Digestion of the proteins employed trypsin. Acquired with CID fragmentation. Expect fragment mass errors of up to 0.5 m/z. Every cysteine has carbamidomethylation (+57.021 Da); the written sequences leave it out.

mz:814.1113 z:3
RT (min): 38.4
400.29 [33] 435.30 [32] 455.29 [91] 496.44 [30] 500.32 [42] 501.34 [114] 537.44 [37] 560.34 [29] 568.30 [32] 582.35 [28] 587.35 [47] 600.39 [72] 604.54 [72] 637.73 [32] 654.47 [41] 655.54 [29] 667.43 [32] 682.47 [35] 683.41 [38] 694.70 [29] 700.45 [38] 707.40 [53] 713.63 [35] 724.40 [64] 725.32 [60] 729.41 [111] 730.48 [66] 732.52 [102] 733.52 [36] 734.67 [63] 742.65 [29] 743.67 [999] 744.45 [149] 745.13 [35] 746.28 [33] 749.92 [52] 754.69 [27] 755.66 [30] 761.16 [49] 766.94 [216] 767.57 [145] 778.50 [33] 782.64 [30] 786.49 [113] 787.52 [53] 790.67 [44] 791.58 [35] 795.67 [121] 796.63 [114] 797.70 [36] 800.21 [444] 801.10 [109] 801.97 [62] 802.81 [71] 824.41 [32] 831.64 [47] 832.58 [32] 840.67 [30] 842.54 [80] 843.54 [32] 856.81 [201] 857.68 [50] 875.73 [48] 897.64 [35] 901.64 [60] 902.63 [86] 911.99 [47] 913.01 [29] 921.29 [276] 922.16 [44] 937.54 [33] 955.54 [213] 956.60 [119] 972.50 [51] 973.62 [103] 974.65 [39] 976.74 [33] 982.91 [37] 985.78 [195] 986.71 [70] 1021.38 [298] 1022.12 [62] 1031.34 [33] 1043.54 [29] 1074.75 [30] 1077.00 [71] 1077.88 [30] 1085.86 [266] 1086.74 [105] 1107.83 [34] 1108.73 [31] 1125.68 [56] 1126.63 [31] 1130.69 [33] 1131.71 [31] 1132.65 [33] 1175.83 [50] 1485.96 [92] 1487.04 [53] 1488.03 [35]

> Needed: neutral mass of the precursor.
2439.312 Da, obtained as 3 × (m/z − 1.00728).

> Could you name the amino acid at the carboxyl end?
R = arginine.

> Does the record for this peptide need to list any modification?
No, there is none to report.

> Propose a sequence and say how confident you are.
AAKEAEELIPNVTTAAVKQTISR [0.99]

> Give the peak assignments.
y6+ 732.52, y7+ +V 831.64, y8+ +A 902.63, y9+ +A 973.62, y10+ +T 1074.75, y11+ +T 1175.83, y14+ +PNV 1485.96, y14++ 743.67, y15++ +I 800.21, y16++ +L 856.81, y17++ +E 921.29, y18++ +E 985.78, y19++ +A 1021.38, y20++ +E 1085.86, y21+++ +K 766.94, b4+ 400.29, b6+ +AE 600.39, b7+ +E 729.41, b8+ +L 842.54, b9+ +I 955.54, y5-NH3+ 587.35, b6-H2O+ 582.35, b9-H2O+ 937.54, b7+ isotope 730.48, y6+ isotope 733.52, y7+ isotope 832.58, b8+ isotope 843.54, y9+ isotope 974.65, y14+ isotope 1487.04

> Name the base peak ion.
Assignment for m/z 743.67: y14++, i.e. the last 14 residues (PNVTTAAVKQTISR), charge 2+.

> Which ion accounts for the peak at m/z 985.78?
m/z 985.78 is y18++: the last 18 residues (EELIPNVTTAAVKQTISR), charge 2+.

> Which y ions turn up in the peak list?
y6, y7, y8, y9, y10, y11, y14, y15, y16, y17, y18, y19, y20 and y21.

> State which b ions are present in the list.
b4, b6, b7, b8 and b9.